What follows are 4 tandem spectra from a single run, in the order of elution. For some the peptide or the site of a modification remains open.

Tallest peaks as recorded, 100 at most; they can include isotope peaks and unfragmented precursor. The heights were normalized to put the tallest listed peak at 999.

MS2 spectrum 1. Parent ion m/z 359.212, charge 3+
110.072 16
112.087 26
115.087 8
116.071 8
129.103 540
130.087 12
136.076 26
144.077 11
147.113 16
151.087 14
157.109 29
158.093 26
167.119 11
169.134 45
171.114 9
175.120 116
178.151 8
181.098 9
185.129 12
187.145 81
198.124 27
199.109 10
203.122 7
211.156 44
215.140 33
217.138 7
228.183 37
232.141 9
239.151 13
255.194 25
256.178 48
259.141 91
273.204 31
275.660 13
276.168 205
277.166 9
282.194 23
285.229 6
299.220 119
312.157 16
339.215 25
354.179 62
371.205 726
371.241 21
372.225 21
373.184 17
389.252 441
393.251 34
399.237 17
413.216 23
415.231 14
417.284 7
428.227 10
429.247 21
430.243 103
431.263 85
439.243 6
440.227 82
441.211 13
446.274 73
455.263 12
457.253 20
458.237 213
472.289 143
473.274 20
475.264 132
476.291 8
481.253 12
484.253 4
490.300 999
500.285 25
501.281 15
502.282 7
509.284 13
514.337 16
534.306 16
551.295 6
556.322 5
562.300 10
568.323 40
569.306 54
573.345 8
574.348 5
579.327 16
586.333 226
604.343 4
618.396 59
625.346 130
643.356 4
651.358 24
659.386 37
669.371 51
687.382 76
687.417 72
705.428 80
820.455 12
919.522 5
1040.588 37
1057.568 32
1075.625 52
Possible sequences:
1. RVDSKTLTR | confident
Formula: C44H82N16O15; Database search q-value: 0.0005; Protein: BOS complex subunit NCLN (NCLN, Q969V3); Residues the ladder does not order: none
Explained peaks:
112.087,immonium R-NH3
157.109,y1-H2O
158.093,y1-NH3
175.120,y1
187.145,internal-TL-CO
215.140,internal-TL
228.183,a2
239.151,b2-NH3
256.178,b2
259.141,y2-NH3
276.168,y2
354.179,b3-NH3
371.205,b3
371.241,y3-H2O
372.225,y3-NH3
389.252,y3
430.243,a4
440.227,b4-H2O
441.211,b4-NH3
458.237,b4
472.289,y4-H2O
473.274,y4-NH3
490.300,y4
568.323,b5-H2O
569.306,b5-NH3
586.333,b5
618.396,y5
659.386,a6
669.371,b6-H2O
687.382,b6
687.417,y6-H2O
705.428,y6
820.455,y7
919.522,y8
1075.625,precursor

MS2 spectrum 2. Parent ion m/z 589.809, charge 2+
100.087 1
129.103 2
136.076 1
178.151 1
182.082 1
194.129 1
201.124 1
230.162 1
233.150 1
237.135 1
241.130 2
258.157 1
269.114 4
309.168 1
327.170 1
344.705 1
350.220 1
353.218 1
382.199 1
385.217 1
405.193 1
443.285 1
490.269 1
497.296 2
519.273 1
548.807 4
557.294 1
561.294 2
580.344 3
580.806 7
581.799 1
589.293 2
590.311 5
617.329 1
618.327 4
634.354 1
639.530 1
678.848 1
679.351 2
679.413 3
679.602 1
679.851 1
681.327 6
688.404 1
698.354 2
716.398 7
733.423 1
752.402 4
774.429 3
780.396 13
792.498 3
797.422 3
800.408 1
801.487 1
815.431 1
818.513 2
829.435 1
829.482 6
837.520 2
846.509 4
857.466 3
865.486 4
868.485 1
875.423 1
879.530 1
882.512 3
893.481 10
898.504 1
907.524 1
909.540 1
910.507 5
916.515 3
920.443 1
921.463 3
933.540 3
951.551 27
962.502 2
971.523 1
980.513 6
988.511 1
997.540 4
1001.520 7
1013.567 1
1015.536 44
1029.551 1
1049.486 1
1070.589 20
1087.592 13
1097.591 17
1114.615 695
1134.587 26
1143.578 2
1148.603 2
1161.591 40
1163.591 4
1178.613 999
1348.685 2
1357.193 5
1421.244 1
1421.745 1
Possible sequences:
1. TRM[Oxidation]RHVISY | tentative
Explained peaks:
136.076,immonium Y
182.082,y1
230.162,a2
241.130,b2-NH3
258.157,b2
269.114,y2
382.199,y3
405.193,b3
490.269,b8-H2O²⁺
497.296,b4-CH4SO
561.294,b4
580.806,precursor-H2O²⁺
618.327,y5
634.354,b5-CH4SO
681.327,b5-NH3
698.354,b5
733.423,b6-CH4SO
774.429,y6
780.396,b6-NH3
797.422,b6
846.509,b7-CH4SO
857.466,y7-CH4SO
882.512,a7
893.481,b7-NH3
910.507,b7
921.463,y7
933.540,b8-CH4SO
980.513,b8-NH3
997.540,b8
1013.567,y8-CH4SO
1178.613,precursor

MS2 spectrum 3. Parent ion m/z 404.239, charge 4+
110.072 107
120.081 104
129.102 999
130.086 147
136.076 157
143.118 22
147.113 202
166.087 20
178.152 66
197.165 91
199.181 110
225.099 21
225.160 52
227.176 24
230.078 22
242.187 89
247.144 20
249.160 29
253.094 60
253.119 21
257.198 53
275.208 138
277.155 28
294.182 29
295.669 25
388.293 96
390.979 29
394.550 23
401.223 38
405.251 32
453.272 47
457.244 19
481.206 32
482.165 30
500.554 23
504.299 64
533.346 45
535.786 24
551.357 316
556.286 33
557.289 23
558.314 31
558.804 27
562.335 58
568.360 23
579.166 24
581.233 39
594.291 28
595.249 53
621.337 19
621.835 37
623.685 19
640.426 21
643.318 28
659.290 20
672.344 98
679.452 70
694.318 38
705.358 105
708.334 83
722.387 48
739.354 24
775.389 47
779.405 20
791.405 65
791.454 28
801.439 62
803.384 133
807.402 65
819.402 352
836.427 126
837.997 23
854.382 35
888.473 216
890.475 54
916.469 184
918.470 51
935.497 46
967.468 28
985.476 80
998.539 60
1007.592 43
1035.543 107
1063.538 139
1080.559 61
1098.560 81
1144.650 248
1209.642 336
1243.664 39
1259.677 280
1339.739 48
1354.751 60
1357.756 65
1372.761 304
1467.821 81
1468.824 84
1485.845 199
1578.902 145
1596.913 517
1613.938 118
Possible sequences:
1. KLLDHDNVKYLKK | confident
Formula: C74H124N20O20; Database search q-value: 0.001; Protein: Ganglioside-induced differentiation-associated protein 1 (GDAP1, Q8TB36); Residues the ladder does not order: none
Explained peaks:
110.072,immonium H
129.102,y1-H2O
130.086,y1-NH3
136.076,immonium Y
147.113,y1
199.181,internal-LL-CO
225.099,internal-DH-CO
225.160,b2-NH3
227.176,internal-LL
230.078,internal-DN
242.187,b2
249.160,internal-YL-CO
253.094,internal-DH
257.198,y2-H2O
275.208,y2
277.155,internal-YL
295.669,b5-NH3²⁺
388.293,y3
405.251,internal-KYL
453.272,b4-NH3
457.244,internal-DNVK
481.206,internal-LDHD
482.165,internal-DHDN
504.299,y8²⁺
533.346,y4-H2O
551.357,y4
621.337,y10-H2O²⁺
621.835,y10-NH3²⁺
679.452,y5
705.358,b6-NH3
722.387,b6
819.402,b7-NH3
836.427,b7
918.470,b8-NH3
935.497,b8
1007.592,y8
1144.650,y9
1259.677,y10
1339.739,b11
1354.751,y11-H2O
1372.761,y11
1468.824,y12-NH3
1485.845,y12
1613.938,precursor

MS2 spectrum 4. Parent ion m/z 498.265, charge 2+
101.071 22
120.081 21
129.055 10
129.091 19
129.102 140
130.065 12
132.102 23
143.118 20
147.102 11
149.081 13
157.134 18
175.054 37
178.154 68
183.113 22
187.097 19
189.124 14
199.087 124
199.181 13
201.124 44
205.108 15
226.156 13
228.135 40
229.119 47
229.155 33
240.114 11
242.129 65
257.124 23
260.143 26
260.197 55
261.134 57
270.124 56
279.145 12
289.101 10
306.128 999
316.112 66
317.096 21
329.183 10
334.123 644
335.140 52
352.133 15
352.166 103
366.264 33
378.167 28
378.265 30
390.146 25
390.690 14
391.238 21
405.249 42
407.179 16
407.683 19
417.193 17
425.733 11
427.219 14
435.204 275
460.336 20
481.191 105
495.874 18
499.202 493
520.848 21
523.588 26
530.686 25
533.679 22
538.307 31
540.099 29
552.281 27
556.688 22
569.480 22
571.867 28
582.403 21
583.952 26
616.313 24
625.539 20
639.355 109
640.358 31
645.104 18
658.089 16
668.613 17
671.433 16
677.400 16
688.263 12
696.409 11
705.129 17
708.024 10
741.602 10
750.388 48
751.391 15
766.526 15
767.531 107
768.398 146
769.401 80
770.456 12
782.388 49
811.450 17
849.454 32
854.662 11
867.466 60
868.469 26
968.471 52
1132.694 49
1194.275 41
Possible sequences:
1. GAVETFMKL | fairly confident
Formula: C45H74N10O13S; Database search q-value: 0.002; Protein: Integrator complex subunit 6 (INTS6, Q9UL03); Residues the ladder does not order: G1-A2
Explained peaks:
101.071,a2
120.081,immonium F
132.102,y1
228.135,b3
260.197,y2
391.238,y3
538.307,y4
639.355,y5
640.358,y5 isotope
750.388,y6-H2O
751.391,y6-H2O isotope
768.398,y6
769.401,y6 isotope
849.454,y7-H2O
867.466,y7
868.469,y7 isotope

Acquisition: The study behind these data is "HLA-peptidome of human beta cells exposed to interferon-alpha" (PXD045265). The sample derives from Homo sapiens. Sample details: strain: ECN90 beta-cell line; material: pancreatic beta cells; treatment: interferon-alpha; fraction: odd HPLC fractions pool. Digestion protocol: none (no protease). The experiment used Q Exactive HF as its mass spectrometer.